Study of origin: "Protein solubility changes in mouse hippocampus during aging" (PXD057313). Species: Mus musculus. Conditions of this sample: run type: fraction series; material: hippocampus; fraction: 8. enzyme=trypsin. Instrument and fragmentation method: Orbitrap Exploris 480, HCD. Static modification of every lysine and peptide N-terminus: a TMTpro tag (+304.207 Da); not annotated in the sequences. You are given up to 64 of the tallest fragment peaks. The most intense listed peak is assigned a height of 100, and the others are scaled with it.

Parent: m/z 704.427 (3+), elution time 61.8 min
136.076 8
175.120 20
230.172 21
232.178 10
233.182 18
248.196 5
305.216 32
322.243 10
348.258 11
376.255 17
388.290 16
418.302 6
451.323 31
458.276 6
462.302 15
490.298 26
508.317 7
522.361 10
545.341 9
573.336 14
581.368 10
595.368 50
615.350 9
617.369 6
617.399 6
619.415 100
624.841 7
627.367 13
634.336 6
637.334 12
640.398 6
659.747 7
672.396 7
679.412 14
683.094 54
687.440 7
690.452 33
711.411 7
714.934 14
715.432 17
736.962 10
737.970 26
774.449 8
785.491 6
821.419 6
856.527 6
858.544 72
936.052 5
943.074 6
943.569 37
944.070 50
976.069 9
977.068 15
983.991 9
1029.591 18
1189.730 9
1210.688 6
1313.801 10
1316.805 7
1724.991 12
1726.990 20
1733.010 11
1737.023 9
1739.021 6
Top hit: ANM(+15.99)PSKPAAPAK
Confidence in the match: 99%
Other contenders: -
PTMs: oxidation on M3
Calculated mass: 2110.2390 Da
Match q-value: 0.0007
Precursor neutral mass: 2110.259 Da
Stretches of unproven order: P4-S5, P7-A8
Annotated peaks: 305.216 [tag ion] | 348.258 [a1] | 376.255 [b1] | 451.323 [y1] | 462.302 [a2] | 490.298 [b2] | 522.361 [y2] | 573.336 [b3-CH4SO] | 617.399 [internal PSK] | 619.415 [y3] | 627.367 [b6^2] | 637.334 [b3] | 683.094 [parent-CH4SO^3] | 690.452 [y4] | 711.411 [b8^2] | 737.970 [y9^2] | 785.491 [internal PSKPA] | 821.419 [b5] | 856.527 [internal PSKPAA] | 858.544 [y6] | 1189.730 [b6-CH4SO]